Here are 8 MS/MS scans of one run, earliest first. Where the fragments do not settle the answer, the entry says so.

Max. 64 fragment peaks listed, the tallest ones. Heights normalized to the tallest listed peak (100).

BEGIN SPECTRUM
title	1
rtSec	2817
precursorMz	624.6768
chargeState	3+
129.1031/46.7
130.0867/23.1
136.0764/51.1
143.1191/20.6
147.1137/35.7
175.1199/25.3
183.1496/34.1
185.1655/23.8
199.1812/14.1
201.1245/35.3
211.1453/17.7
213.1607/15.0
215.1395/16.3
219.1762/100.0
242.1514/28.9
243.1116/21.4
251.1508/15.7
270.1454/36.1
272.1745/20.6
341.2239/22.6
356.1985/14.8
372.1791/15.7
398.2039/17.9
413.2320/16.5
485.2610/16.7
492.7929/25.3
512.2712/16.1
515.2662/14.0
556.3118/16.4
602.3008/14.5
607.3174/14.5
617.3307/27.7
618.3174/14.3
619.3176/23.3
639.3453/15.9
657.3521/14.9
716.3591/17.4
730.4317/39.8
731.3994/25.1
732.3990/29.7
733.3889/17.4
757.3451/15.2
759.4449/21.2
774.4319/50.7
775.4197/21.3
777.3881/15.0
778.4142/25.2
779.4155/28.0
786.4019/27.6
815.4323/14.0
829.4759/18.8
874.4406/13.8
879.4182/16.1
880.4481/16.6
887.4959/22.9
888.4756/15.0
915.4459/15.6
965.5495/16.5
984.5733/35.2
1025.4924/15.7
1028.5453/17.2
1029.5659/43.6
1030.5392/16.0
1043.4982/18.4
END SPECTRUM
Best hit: no confident match
Neutral mass: 1871.009 Da

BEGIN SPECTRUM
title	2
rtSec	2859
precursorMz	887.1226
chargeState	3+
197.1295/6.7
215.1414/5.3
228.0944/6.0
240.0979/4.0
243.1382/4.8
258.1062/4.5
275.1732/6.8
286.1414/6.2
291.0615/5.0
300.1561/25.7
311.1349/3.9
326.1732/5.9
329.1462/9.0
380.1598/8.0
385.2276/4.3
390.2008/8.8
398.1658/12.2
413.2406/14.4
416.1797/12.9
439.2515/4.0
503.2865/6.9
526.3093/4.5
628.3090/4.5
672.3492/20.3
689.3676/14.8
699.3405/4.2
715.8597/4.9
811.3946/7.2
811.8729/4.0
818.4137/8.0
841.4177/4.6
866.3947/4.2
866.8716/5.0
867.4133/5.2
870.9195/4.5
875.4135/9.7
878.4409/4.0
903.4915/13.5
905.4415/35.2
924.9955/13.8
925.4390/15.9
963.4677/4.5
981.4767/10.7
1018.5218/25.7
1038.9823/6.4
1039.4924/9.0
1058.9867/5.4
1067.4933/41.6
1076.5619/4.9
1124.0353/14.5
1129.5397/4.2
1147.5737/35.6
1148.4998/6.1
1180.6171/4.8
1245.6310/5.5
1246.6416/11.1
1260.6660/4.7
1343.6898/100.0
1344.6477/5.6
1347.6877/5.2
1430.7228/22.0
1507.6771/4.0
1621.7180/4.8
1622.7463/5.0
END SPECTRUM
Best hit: AVELLGDIVQNC(cam)SLEDSQIEK(me)ER
Estimated probability: 0.50
Alternative assignments: AVELLGDIVQNC(cam)SLEDSQIE(me)KER (prob. 0.15); AVELLGDIVQNC(cam)SLEDSQIEKE(me)R (prob. 0.15)
The doubt is over which residue is modified.
From protein: Cytochrome b-c1 complex subunit 1, mitochondrial (UQCRC1, P31930) | Neutral mass: 2658.346 Da
Peak assignments, taking the likeliest candidate: 286.1414 -> int LGD, 300.1561 -> b3, 413.2406 -> b4, 866.3947 -> y14-H2O²⁺, 875.4135 -> y14²⁺, 903.4915 -> y7, 981.4767 -> y16²⁺, 1018.5218 -> y8, 1038.9823 -> y17²⁺, 1039.4924 -> y17²⁺+i, 1058.9867 -> y18-NH3²⁺, 1067.4933 -> y18²⁺, 1124.0353 -> y19²⁺, 1129.5397 -> y9-H2O, 1147.5737 -> y9, 1260.6660 -> y10, 1347.6877 -> y11, 1507.6771 -> y12, 1621.7180 -> y13

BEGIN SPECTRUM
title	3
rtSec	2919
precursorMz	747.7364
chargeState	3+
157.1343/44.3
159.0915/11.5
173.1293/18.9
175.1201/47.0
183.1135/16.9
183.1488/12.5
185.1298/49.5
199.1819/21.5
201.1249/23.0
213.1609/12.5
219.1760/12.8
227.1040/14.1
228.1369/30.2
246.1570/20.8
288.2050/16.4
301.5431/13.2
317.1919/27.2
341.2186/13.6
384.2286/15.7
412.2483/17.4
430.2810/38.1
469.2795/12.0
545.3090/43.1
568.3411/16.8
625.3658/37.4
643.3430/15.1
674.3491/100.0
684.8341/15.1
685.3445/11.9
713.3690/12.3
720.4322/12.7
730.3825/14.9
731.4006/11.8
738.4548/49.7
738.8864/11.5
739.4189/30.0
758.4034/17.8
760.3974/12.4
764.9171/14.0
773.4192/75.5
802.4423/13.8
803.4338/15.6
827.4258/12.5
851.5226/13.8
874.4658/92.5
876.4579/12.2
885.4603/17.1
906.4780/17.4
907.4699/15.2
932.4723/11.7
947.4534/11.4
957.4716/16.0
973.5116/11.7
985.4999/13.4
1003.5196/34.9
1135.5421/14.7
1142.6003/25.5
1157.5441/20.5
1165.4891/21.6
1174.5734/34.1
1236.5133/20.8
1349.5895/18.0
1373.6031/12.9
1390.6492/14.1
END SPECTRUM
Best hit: AIAK(fo)GVGIISEGNETVEDIAAR
Estimated probability: 0.80
Alternative assignments: (fo)-AIAKGVGIISEGNETVEDIAAR (prob. 0.05)
The doubt is over which residue is modified.
Neutral mass: 2240.187 Da
Peak assignments, taking the likeliest candidate: 157.1343 -> a2, 173.1293 -> int IS-CO, 175.1201 -> y1, 183.1135 -> int IS-H2O, 185.1298 -> b2, 201.1249 -> int IS, 228.1369 -> int AK(fo), 246.1570 -> y2, 317.1919 -> y3, 341.2186 -> int IAK(fo), 384.2286 -> int AK(fo)GV, 412.2483 -> b4, 430.2810 -> y4, 469.2795 -> b5, 545.3090 -> y5, 568.3411 -> b6, 625.3658 -> b7, 674.3491 -> y6, 720.4322 -> b8-H2O, 738.4548 -> b8, 773.4192 -> y7, 851.5226 -> b9, 874.4658 -> y8, 906.4780 -> y18-H2O²⁺, 985.4999 -> y9-H2O, 1003.5196 -> y9, 1157.5441 -> y11-NH3, 1174.5734 -> y11, 1373.6031 -> y13-NH3, 1390.6492 -> y13

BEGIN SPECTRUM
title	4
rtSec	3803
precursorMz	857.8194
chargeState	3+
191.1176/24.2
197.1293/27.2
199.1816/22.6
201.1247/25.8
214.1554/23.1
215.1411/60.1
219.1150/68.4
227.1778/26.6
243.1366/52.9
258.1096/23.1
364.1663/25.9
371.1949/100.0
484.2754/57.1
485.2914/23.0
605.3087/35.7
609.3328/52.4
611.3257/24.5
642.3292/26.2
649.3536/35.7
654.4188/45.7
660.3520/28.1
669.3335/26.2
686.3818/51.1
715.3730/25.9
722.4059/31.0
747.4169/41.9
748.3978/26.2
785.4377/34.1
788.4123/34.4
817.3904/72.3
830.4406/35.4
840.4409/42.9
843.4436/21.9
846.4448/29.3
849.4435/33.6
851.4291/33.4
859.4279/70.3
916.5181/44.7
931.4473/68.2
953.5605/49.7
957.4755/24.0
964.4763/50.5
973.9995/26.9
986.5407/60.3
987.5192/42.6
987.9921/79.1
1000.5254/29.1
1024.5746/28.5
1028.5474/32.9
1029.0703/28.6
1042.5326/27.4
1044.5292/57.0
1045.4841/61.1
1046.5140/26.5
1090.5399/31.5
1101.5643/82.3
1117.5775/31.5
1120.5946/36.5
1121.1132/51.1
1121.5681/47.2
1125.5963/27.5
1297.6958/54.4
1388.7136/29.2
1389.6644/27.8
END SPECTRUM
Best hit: FALPSPQHILGLPVGQH(cam)IYLSAR
Estimated probability: 0.35
Alternative assignments: none in contention
Neutral mass: 2570.436 Da
Peak assignments: 191.1176 -> a2, 219.1150 -> b2, 609.3328 -> y5, 649.3536 -> y11²⁺, 686.3818 -> b13²⁺, 722.4059 -> y6, 747.4169 -> y20³⁺, 916.5181 -> y7, 1101.5643 -> y9, 1297.6958 -> y11

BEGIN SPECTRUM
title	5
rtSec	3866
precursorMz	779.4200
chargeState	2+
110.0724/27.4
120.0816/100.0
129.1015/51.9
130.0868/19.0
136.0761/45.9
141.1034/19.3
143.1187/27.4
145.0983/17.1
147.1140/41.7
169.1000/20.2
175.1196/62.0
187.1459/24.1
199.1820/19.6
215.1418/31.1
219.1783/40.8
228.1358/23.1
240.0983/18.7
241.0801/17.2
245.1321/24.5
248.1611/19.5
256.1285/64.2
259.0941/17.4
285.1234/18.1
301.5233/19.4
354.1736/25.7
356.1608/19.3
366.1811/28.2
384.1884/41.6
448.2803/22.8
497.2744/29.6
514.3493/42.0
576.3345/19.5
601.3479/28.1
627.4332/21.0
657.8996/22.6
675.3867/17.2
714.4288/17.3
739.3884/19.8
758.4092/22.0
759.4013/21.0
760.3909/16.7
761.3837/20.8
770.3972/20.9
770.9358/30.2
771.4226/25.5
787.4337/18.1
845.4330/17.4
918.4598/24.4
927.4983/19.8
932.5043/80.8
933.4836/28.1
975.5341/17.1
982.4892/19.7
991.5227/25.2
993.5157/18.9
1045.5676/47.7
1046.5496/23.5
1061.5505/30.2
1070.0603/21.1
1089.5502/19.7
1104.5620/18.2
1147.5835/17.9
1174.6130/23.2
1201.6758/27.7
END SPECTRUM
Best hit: (fo)-VQQLEEQVQSLTK
Estimated probability: 0.90
Alternative assignments: none in contention
From protein: EMILIN-1 (EMILIN1, Q9Y6C2) | Neutral mass: 1556.825 Da
Peak assignments: 129.1015 -> y1-H2O, 130.0868 -> y1-NH3, 147.1140 -> y1, 228.1358 -> a2, 248.1611 -> y2, 256.1285 -> b2, 366.1811 -> b3-H2O, 384.1884 -> b3, 448.2803 -> y4, 497.2744 -> b4, 576.3345 -> y5, 770.3972 -> prec-H2O²⁺, 932.5043 -> y8, 982.4892 -> b8, 1061.5505 -> y9, 1174.6130 -> y10

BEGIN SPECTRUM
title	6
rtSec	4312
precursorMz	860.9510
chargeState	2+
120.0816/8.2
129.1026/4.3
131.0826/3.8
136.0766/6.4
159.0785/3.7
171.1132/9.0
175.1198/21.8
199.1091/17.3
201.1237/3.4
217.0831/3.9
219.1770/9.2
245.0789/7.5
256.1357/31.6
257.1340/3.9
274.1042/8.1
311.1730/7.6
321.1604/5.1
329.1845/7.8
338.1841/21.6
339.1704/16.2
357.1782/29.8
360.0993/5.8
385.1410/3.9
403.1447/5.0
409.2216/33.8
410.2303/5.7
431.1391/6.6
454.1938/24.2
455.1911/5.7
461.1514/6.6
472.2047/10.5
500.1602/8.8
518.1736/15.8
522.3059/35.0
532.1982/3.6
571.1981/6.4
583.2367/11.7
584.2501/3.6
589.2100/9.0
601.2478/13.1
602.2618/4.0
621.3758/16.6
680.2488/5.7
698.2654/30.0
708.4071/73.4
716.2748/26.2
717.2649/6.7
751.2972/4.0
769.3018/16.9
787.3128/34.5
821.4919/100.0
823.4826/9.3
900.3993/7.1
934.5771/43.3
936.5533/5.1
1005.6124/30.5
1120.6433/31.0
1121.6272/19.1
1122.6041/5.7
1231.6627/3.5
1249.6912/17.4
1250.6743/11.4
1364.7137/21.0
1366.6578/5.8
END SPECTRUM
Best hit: (fo)-GLGTDEDAIISVLAYR
Estimated probability: 0.90
Alternative assignments: none in contention
From protein: Annexin A4 (ANXA4, P09525) | Neutral mass: 1719.887 Da
Peak assignments: 131.0826 -> int GT-CO, 136.0766 -> Y immonium, 159.0785 -> int GT, 171.1132 -> a2, 175.1198 -> y1, 199.1091 -> b2, 201.1237 -> int IS, 217.0831 -> int TD, 245.0789 -> int DE, 274.1042 -> int GTD, 321.1604 -> y2-NH3, 329.1845 -> a4, 338.1841 -> y2, 339.1704 -> b4-H2O, 357.1782 -> b4, 403.1447 -> int GTDE, 409.2216 -> y3, 454.1938 -> b5-H2O, 461.1514 -> int TDED, 472.2047 -> b5, 522.3059 -> y4, 583.2367 -> b6-H2O, 601.2478 -> b6, 621.3758 -> y5, 698.2654 -> b7-H2O, 708.4071 -> y6, 716.2748 -> b7, 769.3018 -> b8-H2O, 787.3128 -> b8, 821.4919 -> y7, 900.3993 -> b9, 934.5771 -> y8, 1005.6124 -> y9, 1120.6433 -> y10, 1249.6912 -> y11, 1364.7137 -> y12

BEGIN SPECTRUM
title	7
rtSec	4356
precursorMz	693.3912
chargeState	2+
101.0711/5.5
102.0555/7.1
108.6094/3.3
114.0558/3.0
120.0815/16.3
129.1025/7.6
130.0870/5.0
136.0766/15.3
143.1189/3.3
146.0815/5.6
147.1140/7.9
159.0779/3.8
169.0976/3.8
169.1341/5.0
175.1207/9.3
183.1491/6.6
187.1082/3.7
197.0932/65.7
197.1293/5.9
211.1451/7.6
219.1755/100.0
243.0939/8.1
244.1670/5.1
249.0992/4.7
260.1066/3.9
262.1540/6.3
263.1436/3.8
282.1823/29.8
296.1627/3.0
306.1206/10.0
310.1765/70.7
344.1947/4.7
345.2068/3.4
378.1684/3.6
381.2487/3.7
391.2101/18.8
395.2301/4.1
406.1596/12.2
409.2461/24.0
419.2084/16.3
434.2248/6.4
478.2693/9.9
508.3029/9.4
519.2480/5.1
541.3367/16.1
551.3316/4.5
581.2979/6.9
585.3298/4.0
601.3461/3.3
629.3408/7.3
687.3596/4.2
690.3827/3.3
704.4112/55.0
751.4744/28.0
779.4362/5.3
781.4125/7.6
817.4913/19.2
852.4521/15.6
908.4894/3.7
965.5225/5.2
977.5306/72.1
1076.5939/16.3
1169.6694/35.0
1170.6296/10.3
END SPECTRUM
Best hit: (fo)-APLVC(cam)LPVFVSR
Estimated probability: 0.90
Alternative assignments: none in contention
From protein: Ester hydrolase C11orf54 (C11orf54, Q9H0W9) | Neutral mass: 1384.768 Da
Peak assignments: 120.0815 -> F immonium, 169.0976 -> a2, 169.1341 -> int PV-CO, 175.1207 -> y1, 183.1491 -> int PL-CO, 187.1082 -> int VS, 197.0932 -> b2, 197.1293 -> int PV, 211.1451 -> int PL, 260.1066 -> int VC(cam), 262.1540 -> y2, 282.1823 -> a3, 310.1765 -> b3, 344.1947 -> y3-NH3, 381.2487 -> a4, 409.2461 -> b4, 704.4112 -> y6, 817.4913 -> y7, 977.5306 -> y8, 1076.5939 -> y9

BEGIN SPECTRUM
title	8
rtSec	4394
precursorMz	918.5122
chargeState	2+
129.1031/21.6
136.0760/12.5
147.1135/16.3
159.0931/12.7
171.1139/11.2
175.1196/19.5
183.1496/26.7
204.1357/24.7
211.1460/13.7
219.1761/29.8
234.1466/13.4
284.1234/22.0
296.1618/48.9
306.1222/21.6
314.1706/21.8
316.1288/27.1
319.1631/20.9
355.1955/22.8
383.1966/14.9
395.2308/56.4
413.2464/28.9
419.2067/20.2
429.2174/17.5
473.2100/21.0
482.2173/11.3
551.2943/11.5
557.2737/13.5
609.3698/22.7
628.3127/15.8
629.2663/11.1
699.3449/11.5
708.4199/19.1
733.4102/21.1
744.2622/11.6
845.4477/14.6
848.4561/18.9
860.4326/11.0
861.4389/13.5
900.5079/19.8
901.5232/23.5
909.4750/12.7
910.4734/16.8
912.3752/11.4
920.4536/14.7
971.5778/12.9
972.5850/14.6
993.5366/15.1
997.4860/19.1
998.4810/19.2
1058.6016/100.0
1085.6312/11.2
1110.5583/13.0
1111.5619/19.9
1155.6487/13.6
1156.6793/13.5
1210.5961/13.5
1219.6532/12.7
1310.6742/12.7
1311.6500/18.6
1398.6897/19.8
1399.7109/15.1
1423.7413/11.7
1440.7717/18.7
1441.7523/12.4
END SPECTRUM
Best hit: (fo)-VVSVLTVLHQDWLNGK
Estimated probability: 0.90
Alternative assignments: none in contention
Neutral mass: 1835.010 Da
Peak assignments: 129.1031 -> y1-H2O, 147.1135 -> y1, 159.0931 -> W immonium, 204.1357 -> y2, 296.1618 -> b3-H2O, 314.1706 -> b3, 395.2308 -> b4-H2O, 413.2464 -> b4, 609.3698 -> b6-H2O, 708.4199 -> b7-H2O, 845.4477 -> b15²⁺, 860.4326 -> y7, 997.4860 -> y8, 998.4810 -> y8+i, 1110.5583 -> y9, 1219.6532 -> b11, 1310.6742 -> y11, 1423.7413 -> y12

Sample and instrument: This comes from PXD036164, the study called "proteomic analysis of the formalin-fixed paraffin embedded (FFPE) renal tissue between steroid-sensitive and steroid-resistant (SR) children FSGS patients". Sample: Homo sapiens. Pediatric focal segmental glomerulosclerosis patients were compared by steroid response to find proteins and pathways linked to steroid resistance. Formalin-fixed paraffin-embedded renal biopsies from steroid-sensitive and steroid-resistant patients were profiled by label-free LC-MS/MS proteomics. Sample conditions: material: kidney biopsy, formalin-fixed paraffin-embedded; clinical group: focal segmental glomerulosclerosis (children). Digestion of the proteins employed trypsin. Spectra from Q Exactive HF, fragmentation method HCD.